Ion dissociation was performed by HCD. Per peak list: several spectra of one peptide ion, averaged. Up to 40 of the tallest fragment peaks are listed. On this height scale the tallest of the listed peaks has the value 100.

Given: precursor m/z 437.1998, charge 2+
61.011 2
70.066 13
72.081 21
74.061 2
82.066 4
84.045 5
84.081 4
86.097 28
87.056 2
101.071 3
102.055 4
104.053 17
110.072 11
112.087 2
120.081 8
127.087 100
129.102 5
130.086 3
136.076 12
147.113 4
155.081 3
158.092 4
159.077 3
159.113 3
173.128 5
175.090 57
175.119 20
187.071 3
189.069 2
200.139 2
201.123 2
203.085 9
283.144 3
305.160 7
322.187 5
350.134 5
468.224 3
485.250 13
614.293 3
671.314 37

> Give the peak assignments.
175.090 is a2+, 671.314 is y5+, 175.119 is y1+, 104.053 is immonium M, 485.250 is y3+, 136.076 is immonium Y, 203.085 is b2+, 120.081 is immonium F, 305.160 is y2-NH3+, 350.134 is int GEY, 322.187 is y2+, 84.045 is immonium E-H2O, 102.055 is immonium E, 158.092 is y1-NH3+, 468.224 is y3-NH3+, 187.071 is int GE, 614.293 is y4+, 159.077 is int GE-CO, 112.087 is immonium R-NH3, 189.069 is int MG

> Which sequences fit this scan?
AMGEYFR
How sure: very strong, 99%

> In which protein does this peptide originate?
ATP synthase subunit alpha (atpA, P0ABB0), residues 244 to 250.

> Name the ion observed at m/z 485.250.
m/z 485.250 corresponds to y3+, i.e. the last 3 residues (YFR), charge 1+.

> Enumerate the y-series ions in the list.
y1, y2, y3, y4 and y5.

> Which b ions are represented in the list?
b2.